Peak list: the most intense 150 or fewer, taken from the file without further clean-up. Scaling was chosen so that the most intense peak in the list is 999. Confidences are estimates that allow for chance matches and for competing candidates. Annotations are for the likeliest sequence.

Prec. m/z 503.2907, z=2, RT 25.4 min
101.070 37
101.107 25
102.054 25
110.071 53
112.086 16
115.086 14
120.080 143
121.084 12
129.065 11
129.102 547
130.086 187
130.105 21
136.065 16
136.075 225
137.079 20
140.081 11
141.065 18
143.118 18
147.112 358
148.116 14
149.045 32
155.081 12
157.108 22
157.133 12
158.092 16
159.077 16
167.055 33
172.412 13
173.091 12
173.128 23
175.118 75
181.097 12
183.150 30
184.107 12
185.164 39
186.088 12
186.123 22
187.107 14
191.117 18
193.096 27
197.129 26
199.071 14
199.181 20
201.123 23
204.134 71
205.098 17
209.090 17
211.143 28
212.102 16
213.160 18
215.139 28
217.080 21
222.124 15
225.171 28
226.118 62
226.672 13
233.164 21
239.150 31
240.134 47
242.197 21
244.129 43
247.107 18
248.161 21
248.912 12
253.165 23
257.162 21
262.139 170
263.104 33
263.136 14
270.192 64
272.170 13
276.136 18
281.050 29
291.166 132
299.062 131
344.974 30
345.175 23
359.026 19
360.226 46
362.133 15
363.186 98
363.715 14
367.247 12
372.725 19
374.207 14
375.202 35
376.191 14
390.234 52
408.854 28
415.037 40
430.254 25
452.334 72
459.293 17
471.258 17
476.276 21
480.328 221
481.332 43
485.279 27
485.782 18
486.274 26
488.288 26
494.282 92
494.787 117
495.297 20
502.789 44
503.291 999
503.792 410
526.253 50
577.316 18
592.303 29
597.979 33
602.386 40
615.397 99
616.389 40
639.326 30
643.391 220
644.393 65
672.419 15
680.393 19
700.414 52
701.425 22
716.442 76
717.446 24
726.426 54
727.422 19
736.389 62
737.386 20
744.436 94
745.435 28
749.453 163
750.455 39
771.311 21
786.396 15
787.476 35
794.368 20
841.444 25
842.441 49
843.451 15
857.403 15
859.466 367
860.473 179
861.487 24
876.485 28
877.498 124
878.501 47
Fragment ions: 147.11 (y1), 262.14 (y2), 363.19 (y3), 526.25 (y4), 736.39 (y6), 270.19 (b2), 367.25 (b3), 480.33 (b4), 643.39 (b5), 744.44 (b6), 372.73 (b6^2+), 859.47 (b7), 129.10 (y1-H2O), 130.09 (y1-NH3), 244.13 (y2-H2O), 345.18 (y3-H2O), 253.17 (b2-NH3), 726.43 (b6-H2O), 363.72 (b6-H2O^2+), 842.44 (b7-NH3), 242.20 (a2), 452.33 (a4), 615.40 (a5), 716.44 (a6), 494.28 (prec-H2O^2+), 503.29 (prec^2+), 183.15 (LP-CO internal), 199.07 (TD-H2O internal), 211.14 (LP internal), 217.08 (TD internal), 374.21 (PIY internal), 101.11 (imm K), 112.09 (imm R-NH3), 136.08 (imm Y), 130.11 (y1-H2O 13C), 137.08 (imm Y 13C), 148.12 (y1 13C), 481.33 (b4 13C), 503.79 (prec^2+ 13C), 644.39 (b5 13C), 717.45 (a6 13C), 737.39 (y6 13C), 745.44 (b6 13C), 843.45 (b7-NH3 13C), 860.47 (b7 13C)
Likeliest peptide: RLPIYTDK
ID confidence: very high
Other candidates: none close
PTMs: none; Molecular formula: C46H76N12O13; Calculated mass: 1004.5655 Da; Precursor mass error: +1.4 ppm; Share of listed intensity explained: 62%; Cleavages seen: 6 of 7; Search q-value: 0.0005; Precursor neutral mass: 1004.567 Da; Residues whose order the peaks leave open: R1-L2

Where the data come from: Proteins were cut into peptides with trypsin. Spectrometer: Orbitrap Fusion Lumos.